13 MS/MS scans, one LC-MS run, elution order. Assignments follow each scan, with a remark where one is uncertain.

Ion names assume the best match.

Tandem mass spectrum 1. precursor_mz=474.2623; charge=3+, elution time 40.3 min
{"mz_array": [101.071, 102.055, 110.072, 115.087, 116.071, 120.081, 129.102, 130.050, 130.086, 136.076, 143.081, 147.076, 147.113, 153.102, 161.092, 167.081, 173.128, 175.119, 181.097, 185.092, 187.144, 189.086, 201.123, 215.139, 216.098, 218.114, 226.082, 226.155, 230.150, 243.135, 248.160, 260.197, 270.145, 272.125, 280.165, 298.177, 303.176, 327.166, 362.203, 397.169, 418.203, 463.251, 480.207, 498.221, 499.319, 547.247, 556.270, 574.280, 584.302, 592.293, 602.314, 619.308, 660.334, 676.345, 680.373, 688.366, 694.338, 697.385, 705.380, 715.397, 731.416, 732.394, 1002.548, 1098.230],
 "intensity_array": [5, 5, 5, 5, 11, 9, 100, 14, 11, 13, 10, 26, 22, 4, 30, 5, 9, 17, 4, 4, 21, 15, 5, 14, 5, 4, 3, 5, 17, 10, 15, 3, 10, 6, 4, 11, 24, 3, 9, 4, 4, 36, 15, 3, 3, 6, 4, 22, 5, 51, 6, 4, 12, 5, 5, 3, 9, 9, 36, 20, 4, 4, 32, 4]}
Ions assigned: 102.055 imm(E); 116.071 y2-NH3++; 129.102 y1-H2O; 130.086 y1-NH3; 147.113 y1; 161.092 a2; 167.081 internal PS-H2O; 173.128 internal SI-CO; 185.092 internal PS; 189.086 b2; 201.123 internal SI; 215.139 internal IE-CO; 216.098 internal TN; 226.155 internal KP; 230.150 y2-H2O; 243.135 internal IE; 248.160 y2; 272.125 b3-H2O; 280.165 internal PSI-H2O; 298.177 internal PSI; 362.203 y3; 463.251 y4; 574.280 y5-H2O; 584.302 b6-H2O; 592.293 y5; 602.314 b6; 697.385 b7-H2O; 705.380 y6; 715.397 b7; 1002.548 y9
Candidate: TSTKPSIIETNTK via the M+1 peak (prob. 0.99)
PTMs: none; Chemical formula: C60H106N16O23; Share of listed intensity explained: 66%; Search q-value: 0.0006

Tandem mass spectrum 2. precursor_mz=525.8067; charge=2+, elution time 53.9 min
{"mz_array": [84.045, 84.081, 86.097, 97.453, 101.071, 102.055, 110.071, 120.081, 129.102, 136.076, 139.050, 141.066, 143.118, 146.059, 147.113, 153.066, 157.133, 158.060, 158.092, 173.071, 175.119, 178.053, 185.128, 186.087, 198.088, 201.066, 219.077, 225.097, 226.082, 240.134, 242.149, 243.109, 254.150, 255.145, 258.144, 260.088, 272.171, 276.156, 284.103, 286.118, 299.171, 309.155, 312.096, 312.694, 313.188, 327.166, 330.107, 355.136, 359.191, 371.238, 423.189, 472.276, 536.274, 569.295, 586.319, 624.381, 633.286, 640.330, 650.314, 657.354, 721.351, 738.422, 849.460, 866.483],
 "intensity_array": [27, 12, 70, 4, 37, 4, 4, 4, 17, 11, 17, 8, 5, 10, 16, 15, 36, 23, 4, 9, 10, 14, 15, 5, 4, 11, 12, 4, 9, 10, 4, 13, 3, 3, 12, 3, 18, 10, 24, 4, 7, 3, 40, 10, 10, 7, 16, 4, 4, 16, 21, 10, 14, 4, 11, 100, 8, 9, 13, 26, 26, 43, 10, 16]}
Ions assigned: 84.045 imm(Q-NH3); 86.097 imm(L/I); 101.071 imm(Q); 157.133 a2; 158.092 y1-NH3; 175.119 y1; 185.128 b2; 254.150 internal PGV; 255.145 y2-NH3; 272.171 y2; 312.694 y6++; 313.188 b3; 371.238 y3; 624.381 y6; 738.422 y7; 849.460 y8-NH3; 866.483 y8
Candidate: ALQNPGVVPR (prob. 0.99)
PTMs: none; Chemical formula: C46H79N15O13; Share of listed intensity explained: 45%; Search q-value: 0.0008

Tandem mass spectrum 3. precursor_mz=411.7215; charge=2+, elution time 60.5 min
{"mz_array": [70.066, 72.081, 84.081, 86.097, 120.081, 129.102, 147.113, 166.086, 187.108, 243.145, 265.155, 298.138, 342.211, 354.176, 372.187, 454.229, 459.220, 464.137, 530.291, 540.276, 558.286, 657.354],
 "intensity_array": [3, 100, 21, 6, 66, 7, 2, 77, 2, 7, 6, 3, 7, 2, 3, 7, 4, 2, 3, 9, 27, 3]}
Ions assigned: 72.081 imm(V); 84.081 imm(K-NH3); 120.081 imm(F); 166.086 y1; 187.108 internal SV; 243.145 b2; 265.155 y2; 354.176 b3-H2O; 372.187 b3; 459.220 b4; 530.291 a5; 540.276 b5-H2O; 558.286 b5; 657.354 b6
Candidate: NKESVVF (prob. 0.98)
PTMs: none; Chemical formula: C37H59N9O12; Share of listed intensity explained: 90%; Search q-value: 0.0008

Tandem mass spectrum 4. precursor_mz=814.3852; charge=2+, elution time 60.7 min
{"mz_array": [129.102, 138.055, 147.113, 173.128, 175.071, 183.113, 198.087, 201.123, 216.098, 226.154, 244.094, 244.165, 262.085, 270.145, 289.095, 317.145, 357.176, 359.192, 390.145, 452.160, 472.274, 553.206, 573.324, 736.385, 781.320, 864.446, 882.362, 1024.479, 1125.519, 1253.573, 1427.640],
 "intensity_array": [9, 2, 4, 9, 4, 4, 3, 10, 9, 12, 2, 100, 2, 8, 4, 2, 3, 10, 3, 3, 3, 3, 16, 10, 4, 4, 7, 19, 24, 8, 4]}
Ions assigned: 129.102 y1-H2O; 147.113 y1; 173.128 a2; 175.071 internal SS; 183.113 b2-H2O; 198.087 internal SQ-H2O; 201.123 b2; 216.098 internal SQ; 226.154 y2-H2O; 244.165 y2; 262.085 internal TC[Carbamidomethyl]; 270.145 b3-H2O; 289.095 internal C[Carbamidomethyl]Q; 317.145 internal SQT; 357.176 b4-H2O; 359.192 y3; 390.145 internal QTC[Carbamidomethyl]; 452.160 internal C[Carbamidomethyl]QY; 472.274 y4; 553.206 internal TC[Carbamidomethyl]QY; 573.324 y5; 736.385 y6; 864.446 y7; 1024.479 y8; 1125.519 y9; 1253.573 y10; 1427.640 y12
Candidate: ISSSQTC[Carbamidomethyl]QYTLDPK (prob. 0.99)
PTMs: carbamidomethylation on C7; Chemical formula: C68H110N18O26S; Share of listed intensity explained: 95%; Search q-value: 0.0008

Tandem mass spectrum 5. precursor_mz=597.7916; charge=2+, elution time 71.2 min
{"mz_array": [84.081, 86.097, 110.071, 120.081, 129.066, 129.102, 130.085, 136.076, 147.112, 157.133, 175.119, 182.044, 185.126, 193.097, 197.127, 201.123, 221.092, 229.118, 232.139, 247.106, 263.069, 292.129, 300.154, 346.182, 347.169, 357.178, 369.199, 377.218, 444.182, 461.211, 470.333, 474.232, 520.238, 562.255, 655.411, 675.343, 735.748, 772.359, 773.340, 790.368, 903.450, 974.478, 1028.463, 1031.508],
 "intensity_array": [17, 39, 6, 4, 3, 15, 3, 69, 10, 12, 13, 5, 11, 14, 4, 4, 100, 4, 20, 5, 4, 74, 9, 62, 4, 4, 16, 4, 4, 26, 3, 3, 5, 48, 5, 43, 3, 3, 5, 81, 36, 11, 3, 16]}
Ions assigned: 86.097 imm(L/I); 129.066 internal GA; 136.076 imm(Y); 157.133 internal AL-CO; 175.119 y1; 185.126 internal AL; 193.097 a2; 201.123 internal LD-CO; 221.092 b2; 229.118 internal LD; 232.139 y2; 292.129 b3; 300.154 internal ALD; 347.169 y3; 357.178 internal GALD; 444.182 y4-NH3; 461.211 y4; 520.238 b5; 562.255 y5; 675.343 y6; 772.359 y7-H2O; 773.340 y7-NH3; 790.368 y7; 903.450 y8; 974.478 y9; 1031.508 y10
Candidate: YGALDLTNN[Deamidated]GR (prob. 0.65); or YGALDLTN[Deamidated]NGR (prob. 0.30)

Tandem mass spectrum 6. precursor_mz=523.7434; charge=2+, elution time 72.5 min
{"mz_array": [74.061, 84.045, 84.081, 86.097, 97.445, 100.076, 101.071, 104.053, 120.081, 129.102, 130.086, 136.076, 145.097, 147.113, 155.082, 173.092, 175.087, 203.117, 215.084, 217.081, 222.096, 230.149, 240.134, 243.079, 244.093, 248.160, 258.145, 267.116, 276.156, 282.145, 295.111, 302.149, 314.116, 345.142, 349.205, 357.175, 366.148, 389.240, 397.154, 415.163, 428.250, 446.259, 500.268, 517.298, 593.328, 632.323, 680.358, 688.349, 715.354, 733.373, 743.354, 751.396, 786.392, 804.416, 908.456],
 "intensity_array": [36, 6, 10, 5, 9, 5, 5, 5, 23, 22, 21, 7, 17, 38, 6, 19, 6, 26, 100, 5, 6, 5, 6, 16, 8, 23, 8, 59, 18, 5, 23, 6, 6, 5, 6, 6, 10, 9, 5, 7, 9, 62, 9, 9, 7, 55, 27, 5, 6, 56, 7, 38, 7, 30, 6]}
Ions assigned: 74.061 imm(T); 84.045 imm(E-H2O); 84.081 imm(K-NH3); 86.097 imm(L/I); 101.071 imm(Q); 129.102 y1-H2O; 130.086 y1-NH3; 145.097 internal AT-CO; 147.113 y1; 155.082 internal AT-H2O; 173.092 internal AT; 215.084 a2; 217.081 internal TD; 243.079 b2; 244.093 internal DQ; 258.145 y2-H2O; 276.156 y2; 314.116 b3; 345.142 internal TDQ; 357.175 internal DQL; 389.240 y3; 397.154 b4-H2O; 415.163 b4; 500.268 y4-NH3; 517.298 y4; 632.323 y5; 715.354 y6-H2O; 733.373 y6; 786.392 y7-H2O; 804.416 y7
Candidate: C[Pyro-carbamidomethyl]VATDQLEK (prob. 0.75)

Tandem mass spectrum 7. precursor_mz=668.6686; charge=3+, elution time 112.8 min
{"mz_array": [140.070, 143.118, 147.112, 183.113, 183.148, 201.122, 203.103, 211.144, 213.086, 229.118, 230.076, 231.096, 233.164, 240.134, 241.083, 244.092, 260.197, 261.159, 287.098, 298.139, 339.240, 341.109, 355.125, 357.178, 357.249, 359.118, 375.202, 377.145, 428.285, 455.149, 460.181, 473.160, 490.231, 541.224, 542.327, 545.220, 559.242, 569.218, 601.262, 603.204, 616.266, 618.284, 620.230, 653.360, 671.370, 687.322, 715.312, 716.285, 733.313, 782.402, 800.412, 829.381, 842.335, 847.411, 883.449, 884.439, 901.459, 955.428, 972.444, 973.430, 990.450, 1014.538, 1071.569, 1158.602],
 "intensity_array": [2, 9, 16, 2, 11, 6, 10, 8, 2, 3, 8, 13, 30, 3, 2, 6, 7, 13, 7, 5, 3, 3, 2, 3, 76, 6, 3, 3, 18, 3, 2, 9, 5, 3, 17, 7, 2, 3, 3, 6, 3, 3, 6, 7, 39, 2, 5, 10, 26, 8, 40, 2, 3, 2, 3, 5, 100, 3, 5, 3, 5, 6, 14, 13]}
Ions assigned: 147.112 y1; 183.113 internal LS-H2O; 183.148 internal PL-CO; 201.122 internal LS; 203.103 internal TE-CO; 211.144 internal PL; 213.086 internal TE-H2O; 229.118 internal DL; 230.076 internal NN[Deamidated]; 231.096 internal TE; 233.164 a2; 244.092 internal EN; 260.197 y2; 261.159 b2; 287.098 internal NN[Deamidated]G; 339.240 y3-H2O; 357.178 internal GADL; 357.249 y3; 359.118 internal N[Deamidated]GAD; 375.202 b3; 377.145 internal FNN[Deamidated]; 428.285 y4; 490.231 b4; 542.327 y5; 601.262 b6-NH3; 618.284 b6; 653.360 y6-H2O; 671.370 y6; 716.285 b7-NH3; 733.313 b7; 782.402 y7-H2O; 800.412 y7; 883.449 y8-H2O; 884.439 y8-NH3; 901.459 y8; 972.444 b10-H2O; 973.430 b10-NH3; 990.450 b10; 1014.538 y9; 1071.569 y10; 1158.602 y11
Candidate: IFNN[Deamidated]GADLSGITEENAPLK (prob. 0.98)
PTMs: deamidation on N4; Chemical formula: C87H138N22O32; Share of listed intensity explained: 87%; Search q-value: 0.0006

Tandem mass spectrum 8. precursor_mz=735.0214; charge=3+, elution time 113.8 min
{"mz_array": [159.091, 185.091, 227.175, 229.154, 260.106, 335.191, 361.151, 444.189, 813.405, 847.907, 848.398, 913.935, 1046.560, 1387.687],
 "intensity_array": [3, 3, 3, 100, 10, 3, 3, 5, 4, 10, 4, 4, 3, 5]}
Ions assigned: 229.154 y2; 260.106 b2; 361.151 b3; 444.189 b4-H2O; 813.405 b14++; 847.907 b15-H2O++; 848.398 b15-NH3++; 1387.687 b12
Candidate: MQTTIKENVDNLHTSMMPL (prob. 0.90)
PTMs: none; Chemical formula: C92H155N25O31S3; Share of listed intensity explained: 89%; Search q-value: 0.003

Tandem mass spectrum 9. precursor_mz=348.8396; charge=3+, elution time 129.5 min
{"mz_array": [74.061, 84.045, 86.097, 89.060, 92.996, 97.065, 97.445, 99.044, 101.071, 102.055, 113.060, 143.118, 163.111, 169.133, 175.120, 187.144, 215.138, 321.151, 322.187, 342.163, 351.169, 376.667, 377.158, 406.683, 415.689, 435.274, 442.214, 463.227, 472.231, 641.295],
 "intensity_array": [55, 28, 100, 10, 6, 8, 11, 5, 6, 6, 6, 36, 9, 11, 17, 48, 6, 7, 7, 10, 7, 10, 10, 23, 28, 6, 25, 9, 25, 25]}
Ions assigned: 74.061 a1; 84.045 imm(E-H2O); 86.097 imm(L/I); 102.055 imm(E); 175.120 y1; 187.144 a2; 215.138 b2; 322.187 y2; 342.163 y5-H2O++; 351.169 y5++; 406.683 y6-H2O++; 415.689 y6++; 435.274 y3; 463.227 y7-H2O++; 472.231 y7++
Candidate: TLEDILFR, carrying a calcium ion in place of two protons (+37.947 Da) at an undetermined site (prob. 0.90)

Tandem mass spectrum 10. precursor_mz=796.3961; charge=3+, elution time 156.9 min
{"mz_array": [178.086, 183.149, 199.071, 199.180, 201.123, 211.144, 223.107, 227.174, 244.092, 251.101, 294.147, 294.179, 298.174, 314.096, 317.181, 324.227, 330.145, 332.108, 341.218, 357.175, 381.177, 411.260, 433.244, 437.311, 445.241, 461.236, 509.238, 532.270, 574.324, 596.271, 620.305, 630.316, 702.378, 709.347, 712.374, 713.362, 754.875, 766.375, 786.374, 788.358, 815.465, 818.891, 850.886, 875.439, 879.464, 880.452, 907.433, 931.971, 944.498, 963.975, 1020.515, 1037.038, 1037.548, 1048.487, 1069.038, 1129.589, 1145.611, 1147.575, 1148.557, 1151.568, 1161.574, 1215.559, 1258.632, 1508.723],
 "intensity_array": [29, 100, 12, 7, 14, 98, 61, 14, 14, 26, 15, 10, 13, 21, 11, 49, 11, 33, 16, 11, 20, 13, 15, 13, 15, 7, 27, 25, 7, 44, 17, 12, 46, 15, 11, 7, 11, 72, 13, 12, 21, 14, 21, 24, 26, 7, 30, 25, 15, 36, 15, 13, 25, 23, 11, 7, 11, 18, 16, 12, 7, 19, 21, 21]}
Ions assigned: 223.107 a2; 251.101 b2; 294.147 y2; 298.174 internal SPL; 317.181 y3-CH4SO; 324.227 internal PLL; 330.145 b3-H2O; 357.175 internal LEN; 381.177 y3; 411.260 internal SPLL; 433.244 a4; 437.311 internal PLLL; 445.241 y5-CH4SO; 461.236 b4; 509.238 y5; 532.270 y6-CH4SO; 574.324 b5; 596.271 y6; 702.378 y8-CH4SO; 709.347 y7; 766.375 y8; 786.374 y15++; 815.465 y9-CH4SO; 818.891 y16-CH4SO++; 850.886 y16++; 879.464 y9; 907.433 y17++; 931.971 y18-CH4SO++; 963.975 y18++; 1020.515 y19++; 1037.038 y20-CH4SO++; 1037.548 y20-CH4SO++ iso1; 1069.038 y20++; 1151.568 y12-CH4SO; 1215.559 y12; 1508.723 b13
Candidate: YSPLLLENELNAELGLSGASM[Oxidation]K with a sodium ion in place of a proton (+21.982 Da); the site is not settled (prob. 0.90)

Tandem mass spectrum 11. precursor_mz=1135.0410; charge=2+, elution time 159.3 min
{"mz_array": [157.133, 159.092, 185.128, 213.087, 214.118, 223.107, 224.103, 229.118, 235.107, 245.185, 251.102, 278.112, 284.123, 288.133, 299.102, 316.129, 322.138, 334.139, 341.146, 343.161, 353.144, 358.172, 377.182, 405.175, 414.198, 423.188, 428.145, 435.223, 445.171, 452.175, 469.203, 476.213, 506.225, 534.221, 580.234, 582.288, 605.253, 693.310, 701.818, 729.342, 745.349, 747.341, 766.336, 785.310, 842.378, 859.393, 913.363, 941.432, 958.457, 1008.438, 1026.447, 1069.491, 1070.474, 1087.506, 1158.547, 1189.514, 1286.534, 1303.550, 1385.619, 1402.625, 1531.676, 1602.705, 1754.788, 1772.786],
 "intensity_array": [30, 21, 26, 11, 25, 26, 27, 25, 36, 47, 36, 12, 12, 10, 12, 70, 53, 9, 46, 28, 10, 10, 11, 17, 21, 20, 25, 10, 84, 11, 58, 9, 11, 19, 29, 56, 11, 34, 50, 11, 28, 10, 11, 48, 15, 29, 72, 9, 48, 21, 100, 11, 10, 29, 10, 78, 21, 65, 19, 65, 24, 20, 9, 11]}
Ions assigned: 157.133 internal AL-CO; 159.092 imm(W); 185.128 internal AL; 213.087 internal PD; 214.118 internal NV; 223.107 internal SY-CO; 229.118 internal VE; 235.107 internal YA; 245.185 y2; 251.102 internal SY; 278.112 internal YN; 288.133 a2; 316.129 b2; 322.138 internal SYA; 341.146 internal PDQ; 343.161 internal NVE; 377.182 internal YNV; 414.198 internal NVEA; 423.188 internal ATSY; 435.223 internal SYAL; 445.171 b3; 469.203 internal PDQQ; 506.225 internal YNVE; 582.288 internal PDQQL; 745.349 internal PDQQLY; 785.310 b6; 913.363 b7; 1008.438 b8-H2O; 1026.447 b8; 1189.514 b9; 1286.534 b10-NH3; 1303.550 b10; 1402.625 b11; 1531.676 b12; 1602.705 b13; 1772.786 b15-H2O
Candidate: WEEPDQQLYNVEATSYALL (prob. 0.99)
PTMs: none; Chemical formula: C103H149N23O35; Share of listed intensity explained: 72%; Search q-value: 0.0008

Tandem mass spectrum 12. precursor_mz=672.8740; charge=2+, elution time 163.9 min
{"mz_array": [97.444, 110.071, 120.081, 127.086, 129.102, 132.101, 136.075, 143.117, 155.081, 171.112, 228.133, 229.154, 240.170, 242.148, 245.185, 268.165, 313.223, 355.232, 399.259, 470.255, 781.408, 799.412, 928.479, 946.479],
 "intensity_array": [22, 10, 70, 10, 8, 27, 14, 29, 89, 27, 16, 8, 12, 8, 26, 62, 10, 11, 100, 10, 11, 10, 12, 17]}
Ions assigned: 120.081 imm(F); 127.086 internal PG-CO; 132.101 y1; 143.117 a2; 155.081 internal PG; 171.112 b2; 228.133 b3; 242.148 internal AGL; 245.185 y2; 268.165 internal PGL; 355.232 internal AGLL; 399.259 y4; 781.408 b8-H2O; 799.412 b8; 928.479 b9-H2O; 946.479 b9
Candidate: VAGLLEDTFPGLL (prob. 0.99)
PTMs: none; Chemical formula: C63H101N13O19; Share of listed intensity explained: 85%; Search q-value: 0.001

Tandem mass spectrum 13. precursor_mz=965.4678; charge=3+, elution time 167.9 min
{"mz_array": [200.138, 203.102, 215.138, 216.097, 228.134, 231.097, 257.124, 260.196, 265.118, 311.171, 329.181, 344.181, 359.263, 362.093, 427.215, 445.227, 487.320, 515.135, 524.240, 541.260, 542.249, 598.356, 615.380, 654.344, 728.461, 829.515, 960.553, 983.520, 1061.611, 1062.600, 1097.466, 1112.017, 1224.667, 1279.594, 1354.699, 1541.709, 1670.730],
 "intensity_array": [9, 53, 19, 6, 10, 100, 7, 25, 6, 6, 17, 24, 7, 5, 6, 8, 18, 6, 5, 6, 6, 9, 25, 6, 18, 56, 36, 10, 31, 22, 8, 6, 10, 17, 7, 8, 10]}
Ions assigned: 200.138 internal NI-CO; 203.102 a2; 215.138 internal LT; 216.097 internal TN; 228.134 internal NI; 231.097 b2; 257.124 internal QQ; 260.196 y2; 265.118 internal YT; 311.171 internal LTN-H2O; 329.181 internal LTN; 344.181 b3; 359.263 y3; 427.215 b4-H2O; 445.227 b4; 487.320 y4; 541.260 b5-H2O; 542.249 b5-NH3; 598.356 y5-NH3; 615.380 y5; 654.344 b6-H2O; 728.461 y6; 829.515 y7; 960.553 y8; 1061.611 y9; 1112.017 y18++; 1224.667 y10; 1279.594 b11; 1541.709 b13; 1670.730 b14
Candidate: TELTNIELLDDFDEYTMTIQQVIK and a sodium ion in place of a proton (+21.982 Da), position not fixed by the fragments (prob. 0.90)

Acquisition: Proteins were cut into peptides with trypsin. These spectra were measured on Q Exactive Plus.